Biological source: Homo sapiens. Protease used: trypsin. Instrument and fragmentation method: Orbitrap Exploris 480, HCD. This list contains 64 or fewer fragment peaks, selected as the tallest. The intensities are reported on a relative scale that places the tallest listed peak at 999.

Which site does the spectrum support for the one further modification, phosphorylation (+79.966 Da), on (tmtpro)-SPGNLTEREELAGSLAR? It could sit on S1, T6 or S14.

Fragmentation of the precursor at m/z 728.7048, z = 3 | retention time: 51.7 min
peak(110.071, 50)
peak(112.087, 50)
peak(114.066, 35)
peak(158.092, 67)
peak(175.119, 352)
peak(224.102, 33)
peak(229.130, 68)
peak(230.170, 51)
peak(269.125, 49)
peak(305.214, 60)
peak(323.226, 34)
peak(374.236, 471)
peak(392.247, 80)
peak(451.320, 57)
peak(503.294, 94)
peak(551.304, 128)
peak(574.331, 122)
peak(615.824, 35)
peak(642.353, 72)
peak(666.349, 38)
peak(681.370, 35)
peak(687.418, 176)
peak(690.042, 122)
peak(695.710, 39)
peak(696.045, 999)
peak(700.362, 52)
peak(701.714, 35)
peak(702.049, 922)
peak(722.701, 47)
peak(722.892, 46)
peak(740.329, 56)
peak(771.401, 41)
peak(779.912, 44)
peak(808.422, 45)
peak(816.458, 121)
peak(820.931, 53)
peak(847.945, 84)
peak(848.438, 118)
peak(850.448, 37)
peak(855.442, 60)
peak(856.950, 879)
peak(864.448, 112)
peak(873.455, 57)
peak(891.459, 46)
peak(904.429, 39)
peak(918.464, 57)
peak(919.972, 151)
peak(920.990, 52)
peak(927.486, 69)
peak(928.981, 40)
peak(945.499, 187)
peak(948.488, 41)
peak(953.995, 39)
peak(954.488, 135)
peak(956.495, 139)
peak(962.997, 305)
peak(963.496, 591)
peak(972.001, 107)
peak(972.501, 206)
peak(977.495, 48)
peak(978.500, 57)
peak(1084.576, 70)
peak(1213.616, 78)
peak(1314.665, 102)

Checked against y13²⁺ at 722.892, y15²⁺ at 808.422 and y16²⁺ at 856.950: S1 fits, no fit for T6. With the modification on S1 there is a fit to y7 at 687.418, y16²⁺ at 856.950 and y9 at 945.499; with it on S14 there is not. The modification is on S1: (tmtpro)-S(ph)PGNLTEREELAGSLAR.

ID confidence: very strong
Peak annotations: y1 +R (175.119) | y5 (503.294) | y6 +A (574.331) | y7 +L (687.418) | y8 +E (816.458) | y9 +E (945.499) | y10²⁺ +R (551.304) | y11²⁺ +E (615.824) | y12²⁺ +T (666.349) | y13²⁺ +L (722.892) | y14²⁺ +N (779.912) | y15²⁺ +G (808.422) | y16²⁺ +P (856.950) | b4 (740.329) | y1-NH3 (158.092) | y2-NH3 (229.130) | y9-H2O (927.486) | y10-NH3 (1084.576) | y11-NH3 (1213.616) | y12-NH3 (1314.665) | y14-NH3²⁺ (771.401) | y16-H2O²⁺ (847.945) | y16-NH3²⁺ (848.438) | b4-H3PO4 (642.353) | b10-H3PO4²⁺ (700.362) | b13-H3PO4²⁺ (820.931) | b14-H3PO4²⁺ (864.448) | b14-H2O²⁺ (904.429) | b15-H3PO4²⁺ (920.990) | p-H3PO4³⁺ (696.045) | p-H2O³⁺ (722.701) | int. PGN (269.125) | R-NH3 immonium (112.087) | whole tag (305.214)